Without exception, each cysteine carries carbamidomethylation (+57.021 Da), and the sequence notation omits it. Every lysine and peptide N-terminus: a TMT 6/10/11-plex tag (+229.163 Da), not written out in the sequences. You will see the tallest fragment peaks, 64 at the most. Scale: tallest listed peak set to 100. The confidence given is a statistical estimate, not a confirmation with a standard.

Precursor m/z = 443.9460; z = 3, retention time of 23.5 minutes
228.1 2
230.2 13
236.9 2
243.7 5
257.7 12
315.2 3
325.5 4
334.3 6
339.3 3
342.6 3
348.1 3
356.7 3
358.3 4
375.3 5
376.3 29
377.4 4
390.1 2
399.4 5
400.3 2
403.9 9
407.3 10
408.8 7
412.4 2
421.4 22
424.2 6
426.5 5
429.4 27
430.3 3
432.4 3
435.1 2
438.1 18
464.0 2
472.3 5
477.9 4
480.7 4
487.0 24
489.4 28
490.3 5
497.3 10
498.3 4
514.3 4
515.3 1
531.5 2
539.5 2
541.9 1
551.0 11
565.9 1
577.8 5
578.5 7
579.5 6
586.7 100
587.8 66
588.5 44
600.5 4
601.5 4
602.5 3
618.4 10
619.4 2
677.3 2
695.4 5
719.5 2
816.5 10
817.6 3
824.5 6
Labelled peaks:
- y1, 376.3
- y2, 489.4
- y6++, 487.0
- b5++, 421.4
- prec-H2O+++, 438.1
- b2++, 257.7
- y3, 618.4
- b2-NH3, 497.3
- y5, 816.5
- y5++, 408.8
- y2 isotope, 490.3
- y1 isotope, 377.4
- b2-NH3 isotope, 498.3
- b2, 514.3
- y5 isotope, 817.6
- y3 isotope, 619.4
- y4, 719.5
- b2 isotope, 515.3
Rank 1: QRPTEIK (very strong)
Precursor error: -1.5 ppm | Cleavages seen: 6 of 6 | Precursor neutral mass: 1328.816 Da | Order not shown by the fragments: none

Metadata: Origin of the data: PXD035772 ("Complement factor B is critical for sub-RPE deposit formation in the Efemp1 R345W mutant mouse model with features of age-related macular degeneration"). Sample organism: Mus musculus. The proteins underwent trypsin digestion. Setup: Orbitrap Fusion Lumos, CID. Fragment m/z values are accurate only to about 0.5.